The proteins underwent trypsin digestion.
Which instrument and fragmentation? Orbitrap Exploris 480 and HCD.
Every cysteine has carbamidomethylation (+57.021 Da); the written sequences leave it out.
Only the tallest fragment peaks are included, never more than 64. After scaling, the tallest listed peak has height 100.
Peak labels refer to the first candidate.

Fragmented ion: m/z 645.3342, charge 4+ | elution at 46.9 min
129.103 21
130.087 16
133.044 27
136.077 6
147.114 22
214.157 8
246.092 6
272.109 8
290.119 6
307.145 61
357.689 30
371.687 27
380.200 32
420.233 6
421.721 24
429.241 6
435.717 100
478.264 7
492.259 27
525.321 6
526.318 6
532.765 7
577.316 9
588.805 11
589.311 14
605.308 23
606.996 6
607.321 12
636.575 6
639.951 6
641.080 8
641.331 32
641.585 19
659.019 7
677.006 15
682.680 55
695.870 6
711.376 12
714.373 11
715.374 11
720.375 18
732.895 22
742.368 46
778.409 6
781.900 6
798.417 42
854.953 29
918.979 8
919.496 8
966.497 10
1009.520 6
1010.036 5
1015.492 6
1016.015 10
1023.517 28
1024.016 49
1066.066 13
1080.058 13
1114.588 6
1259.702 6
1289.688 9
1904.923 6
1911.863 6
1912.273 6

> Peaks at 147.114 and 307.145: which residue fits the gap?
The two peaks differ by 160.031; this matches cysteine (C) with carbamidomethylation, residue mass 160.031.

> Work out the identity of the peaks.
147.114 = y1; 307.145 = y2; 420.233 = y3; 732.895 = y12 2+; 798.417 = y13 2+; 854.953 = y14 2+; 918.979 = y15 2+; 605.308 = b5; 742.368 = b6; 371.687 = b6 2+; 435.717 = b7 2+; 492.259 = b8 2+; 966.497 = b16 2+; 1023.517 = b17 2+; 682.680 = b17 3+; 1080.058 = b18 2+; 720.375 = b18 3+; 129.103 = y1-H2O; 130.087 = y1-NH3; 290.119 = y2-NH3; 695.870 = y11-NH3 2+; 577.316 = a5; 714.373 = a6; 641.080 = p-NH3 4+; 133.044 = imm C(cam); 136.077 = imm Y; 1024.016 = b17 2+ iso1

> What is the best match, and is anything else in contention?
ADRVYHQLMGHRPQLENLLCK
Match confidence: 99%

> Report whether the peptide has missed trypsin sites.
1 skipped, after R3.